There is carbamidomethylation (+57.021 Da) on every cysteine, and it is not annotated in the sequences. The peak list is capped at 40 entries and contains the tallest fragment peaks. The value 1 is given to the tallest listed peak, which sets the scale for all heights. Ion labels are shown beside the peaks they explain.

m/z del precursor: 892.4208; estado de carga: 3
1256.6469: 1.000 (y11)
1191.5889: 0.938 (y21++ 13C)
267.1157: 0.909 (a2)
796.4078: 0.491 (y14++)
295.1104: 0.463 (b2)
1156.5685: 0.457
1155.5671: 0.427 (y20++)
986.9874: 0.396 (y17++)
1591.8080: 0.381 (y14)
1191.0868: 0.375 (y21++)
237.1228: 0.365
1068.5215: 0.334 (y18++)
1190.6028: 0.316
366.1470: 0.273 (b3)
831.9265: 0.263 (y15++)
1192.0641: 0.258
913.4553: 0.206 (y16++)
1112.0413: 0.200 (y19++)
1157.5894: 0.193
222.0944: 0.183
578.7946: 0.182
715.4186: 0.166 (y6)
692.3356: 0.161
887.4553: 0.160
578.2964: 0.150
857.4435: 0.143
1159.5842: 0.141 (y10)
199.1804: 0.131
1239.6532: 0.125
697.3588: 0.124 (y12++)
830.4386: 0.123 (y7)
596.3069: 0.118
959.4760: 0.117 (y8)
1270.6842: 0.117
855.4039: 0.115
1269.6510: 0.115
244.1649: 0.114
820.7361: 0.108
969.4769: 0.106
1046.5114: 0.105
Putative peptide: MYASSYFYAPTHPTVEDQVELAR
Posterior probability: 99%
PTMs: none
Monoisotopic mass: 2674.2374 Da
Mass error: +1.2 ppm
Cleavages seen: 14 of 22
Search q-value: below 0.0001
Observed mass: 2674.241 Da
Order taken from the database: M1-Y2, P10-T11, T14-V15, Q18-R23

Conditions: The sample under study is from Nasonia vitripennis. Peptides were produced with trypsin as the protease. Run on Q Exactive HF.